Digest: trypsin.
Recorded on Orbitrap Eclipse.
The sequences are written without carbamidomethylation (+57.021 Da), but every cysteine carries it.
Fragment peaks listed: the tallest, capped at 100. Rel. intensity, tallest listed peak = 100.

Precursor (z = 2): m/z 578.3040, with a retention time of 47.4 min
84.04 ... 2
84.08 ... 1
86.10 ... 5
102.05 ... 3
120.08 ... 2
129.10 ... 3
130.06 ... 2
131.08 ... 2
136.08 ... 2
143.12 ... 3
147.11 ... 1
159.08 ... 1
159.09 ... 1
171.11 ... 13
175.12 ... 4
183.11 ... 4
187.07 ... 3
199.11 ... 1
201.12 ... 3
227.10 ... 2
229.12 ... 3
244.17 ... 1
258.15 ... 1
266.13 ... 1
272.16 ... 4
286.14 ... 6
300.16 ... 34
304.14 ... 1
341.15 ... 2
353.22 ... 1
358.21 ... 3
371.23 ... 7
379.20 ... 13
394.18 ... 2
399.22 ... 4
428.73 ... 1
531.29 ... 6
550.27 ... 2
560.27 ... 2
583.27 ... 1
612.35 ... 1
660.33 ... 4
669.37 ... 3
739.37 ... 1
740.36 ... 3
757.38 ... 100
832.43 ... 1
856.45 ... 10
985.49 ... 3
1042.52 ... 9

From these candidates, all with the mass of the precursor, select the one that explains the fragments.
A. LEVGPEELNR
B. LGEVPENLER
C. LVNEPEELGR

B
Ion matches (b and y): 7 for A, 12 for B and 2 for C.

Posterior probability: 99%
Interpreted peaks: 84.04 imm(E-H2O), 86.10 imm(L/I), 102.05 imm(E), 143.12 a2, 159.08 internal GE-CO, 171.11 b2, 175.12 y1, 187.07 internal GE, 199.11 internal PE-CO, 201.12 internal EV-CO, 227.10 internal PE, 229.12 internal EV, 272.16 a3, 286.14 internal GEV, 300.16 b3, 341.15 internal PEN, 371.23 a4, 379.20 y6++, 399.22 b4, 428.73 y7++, 531.29 y4, 583.27 internal PENLE, 660.33 y5, 740.36 y6-NH3, 757.38 y6, 856.45 y7, 985.49 y8, 1042.52 y9